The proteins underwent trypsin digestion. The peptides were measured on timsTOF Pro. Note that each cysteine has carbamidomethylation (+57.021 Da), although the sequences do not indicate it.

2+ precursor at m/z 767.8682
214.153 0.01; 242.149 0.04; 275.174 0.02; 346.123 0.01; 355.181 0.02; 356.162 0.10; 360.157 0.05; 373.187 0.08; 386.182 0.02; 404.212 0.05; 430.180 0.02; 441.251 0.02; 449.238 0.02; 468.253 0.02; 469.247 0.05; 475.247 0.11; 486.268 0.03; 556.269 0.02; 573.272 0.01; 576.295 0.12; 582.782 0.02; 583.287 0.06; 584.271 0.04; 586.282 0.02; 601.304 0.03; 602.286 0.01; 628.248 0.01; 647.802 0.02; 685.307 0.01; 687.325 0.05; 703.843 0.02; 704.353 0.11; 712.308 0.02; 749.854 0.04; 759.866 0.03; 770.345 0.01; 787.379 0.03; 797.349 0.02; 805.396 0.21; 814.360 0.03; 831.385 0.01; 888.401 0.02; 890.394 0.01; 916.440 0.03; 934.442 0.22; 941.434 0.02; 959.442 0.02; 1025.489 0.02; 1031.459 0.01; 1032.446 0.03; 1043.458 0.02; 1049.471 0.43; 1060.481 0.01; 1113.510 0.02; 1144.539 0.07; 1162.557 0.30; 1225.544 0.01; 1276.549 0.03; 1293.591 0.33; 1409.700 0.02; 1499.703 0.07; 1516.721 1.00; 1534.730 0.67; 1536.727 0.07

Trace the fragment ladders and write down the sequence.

Taking the precursor at m/z 767.8682 with its charge of 2+, we get a neutral mass of 1533.722 Da.

The y series goes from the C-terminus, and its starting value is water plus a proton (19.018):
y2 275.174: +256.156 = a gap (could be K + Q, in either order)
y3 404.212: +129.038 = E
y4 475.247: +71.035 = A
y5 576.295: +101.048 = T
y6 704.353: +128.058 = Q
y7 805.396: +101.043 = T
y8 934.442: +129.046 = E
y9 1049.471: +115.029 = D
y10 1162.557: +113.086 = L/I
y11 1293.591: +131.034 = M
Last y -> MH+ (whole peptide): 241.14 = a gap (could be L/I + Q, in either order)

b ladder from the N-terminus, baseline proton = 1.007:
b2 242.149: +241.142 = a gap (could be L/I + Q, in either order)
b3 373.187: +131.038 = M
b4 486.268: +113.081 = L/I
b5 601.304: +115.036 = D
b7 831.385: +230.081 = a gap (could be E + T, in either order)
b8 959.442: +128.057 = Q
b9 1060.481: +101.039 = T

Reading, N- to C-terminus: {241.142}MLDETQTAE{256.156} (unresolved stretches are given as masses). Read L as L or I.

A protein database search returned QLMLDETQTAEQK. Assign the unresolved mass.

Gap 241.142 -> QL (241.143)
Gap 256.156 -> QK (256.154)
The whole peptide comes to 1533.734 Da, against 1533.722 measured.

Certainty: 99%
Peak identities:
y2	275.17
y3	404.21
y4	475.25
y5	576.30
y6	704.35
y7	805.40
y8	934.44
y9	1049.47
y10	1162.56
y11	1293.59
y12^2	703.84
b2	242.15
b3	373.19
b4	486.27
b5	601.30
b7	831.39
b8	959.44
b9	1060.48
y6-NH3	687.33
y7-H2O	787.38
y8-H2O	916.44
y9-H2O	1031.46
y9-NH3	1032.45
y10-H2O	1144.54
y10-NH3^2	573.27
y11-NH3	1276.55
b3-H2O	355.18
b3-NH3	356.16
b4-H2O	468.25
b4-NH3	469.25
b5-H2O	583.29
b5-NH3	584.27
b7-NH3	814.36
b8-H2O	941.43
b9-NH3	1043.46
b10-H2O	1113.51
a2	214.15
parent	1534.73
int. DET	346.12
int. MLD	360.16